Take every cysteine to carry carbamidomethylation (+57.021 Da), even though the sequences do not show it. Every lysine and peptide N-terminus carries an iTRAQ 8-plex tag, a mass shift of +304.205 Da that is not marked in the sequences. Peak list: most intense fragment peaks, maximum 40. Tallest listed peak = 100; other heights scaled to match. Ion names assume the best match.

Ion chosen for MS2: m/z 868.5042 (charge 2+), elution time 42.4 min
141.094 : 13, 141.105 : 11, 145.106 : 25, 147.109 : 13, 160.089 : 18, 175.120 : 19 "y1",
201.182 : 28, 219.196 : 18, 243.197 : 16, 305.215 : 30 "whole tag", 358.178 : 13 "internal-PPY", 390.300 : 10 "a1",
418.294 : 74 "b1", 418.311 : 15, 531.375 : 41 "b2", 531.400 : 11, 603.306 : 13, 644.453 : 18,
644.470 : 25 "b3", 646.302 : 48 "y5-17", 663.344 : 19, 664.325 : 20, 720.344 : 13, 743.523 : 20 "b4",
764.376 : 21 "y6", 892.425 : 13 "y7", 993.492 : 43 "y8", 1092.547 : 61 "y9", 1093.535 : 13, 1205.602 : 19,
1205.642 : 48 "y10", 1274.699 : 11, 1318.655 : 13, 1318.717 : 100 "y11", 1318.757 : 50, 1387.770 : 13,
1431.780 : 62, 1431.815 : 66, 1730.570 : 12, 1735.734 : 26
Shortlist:
1. ILIVTQTPPYMR, probability 99%
Calculated monoisotopic mass: 1735.0009 Da
Matched intensity: 51%
Source protein: La-related protein 1 (Larp1, Q6ZQ58)
Residues: 620-631

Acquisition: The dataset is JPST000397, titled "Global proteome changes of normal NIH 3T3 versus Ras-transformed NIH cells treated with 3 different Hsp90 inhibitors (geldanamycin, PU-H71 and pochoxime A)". The specimen is from Mus musculus. Recorded for this sample: material: cultured fibroblast cells; time: 24 h treatment; medium: DMEM with 10% fetal bovine serum; mixed in run: normal NIH-3T3 and Ras-transformed NIH-3T3 cells treated with vehicle (DMSO), geldanamycin, PU-H71 or pochoxime A. The protease used was trypsin. Instrument: TripleTOF 5600.